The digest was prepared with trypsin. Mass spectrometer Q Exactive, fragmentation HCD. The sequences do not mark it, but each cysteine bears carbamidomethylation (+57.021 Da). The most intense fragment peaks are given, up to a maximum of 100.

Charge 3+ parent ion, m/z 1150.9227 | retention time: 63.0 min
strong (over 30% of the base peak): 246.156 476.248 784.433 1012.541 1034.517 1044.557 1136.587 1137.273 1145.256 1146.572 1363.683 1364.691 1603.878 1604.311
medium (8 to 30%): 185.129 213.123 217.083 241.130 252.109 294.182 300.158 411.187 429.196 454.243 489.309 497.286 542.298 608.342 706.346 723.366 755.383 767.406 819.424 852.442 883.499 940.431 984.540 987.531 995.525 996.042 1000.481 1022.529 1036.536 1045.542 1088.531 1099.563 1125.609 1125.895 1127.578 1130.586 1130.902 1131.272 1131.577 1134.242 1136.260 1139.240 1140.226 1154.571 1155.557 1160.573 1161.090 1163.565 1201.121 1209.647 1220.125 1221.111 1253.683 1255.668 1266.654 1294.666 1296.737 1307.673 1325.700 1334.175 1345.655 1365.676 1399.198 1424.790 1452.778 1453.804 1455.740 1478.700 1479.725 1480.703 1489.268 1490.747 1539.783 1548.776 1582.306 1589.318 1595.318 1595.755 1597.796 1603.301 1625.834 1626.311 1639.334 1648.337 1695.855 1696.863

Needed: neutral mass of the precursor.
(m/z − 1.00728) × 3 = 3449.746 Da.

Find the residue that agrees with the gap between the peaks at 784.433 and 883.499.
Gap: 99.066 | Match: valine (V) | Residue mass: 99.068

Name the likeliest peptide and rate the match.
RTVNALEVELQAQHNLRDSLENTLTETEAR
Estimated probability: 0.99

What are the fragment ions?
* 185.13 = int(AL)
* 241.13 = b_2-NH3
* 246.16 = y_2
* 252.11 = int(HN)
* 454.24 = b_4-NH3
* 476.25 = y_4
* 542.30 = b_5
* 706.35 = y_6
* 767.41 = b_7-NH3
* 784.43 = b_7
* 819.42 = y_7
* 852.44 = b_15(2+)
* 883.50 = b_8
* 995.53 = b_9-NH3
* 1012.54 = b_9
* 1034.52 = y_9
* 1044.56 = b_18(2+)
* 1099.56 = y_19(2+)
* 1125.61 = b_10
* 1145.26 = p-NH3(3+)
* 1154.57 = y_20-H2O(2+)
* 1163.57 = y_10
* 1220.13 = y_21(2+)
* 1253.68 = b_11
* 1307.67 = b_12-NH3
* 1334.18 = y_23(2+)
* 1345.66 = y_12-H2O
* 1363.68 = y_12
* 1364.69 = b_24-NH3(2+)
* 1424.79 = a_13
* 1452.78 = b_13
* 1478.70 = y_13
* 1479.73 = b_26-NH3(2+)
* 1490.75 = y_26(2+)
* 1603.30 = b_28(2+)
* 1639.33 = y_29-NH3(2+)

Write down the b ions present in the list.
b5, b7, b8, b9, b10, b11, b13, b15, b18 and b28.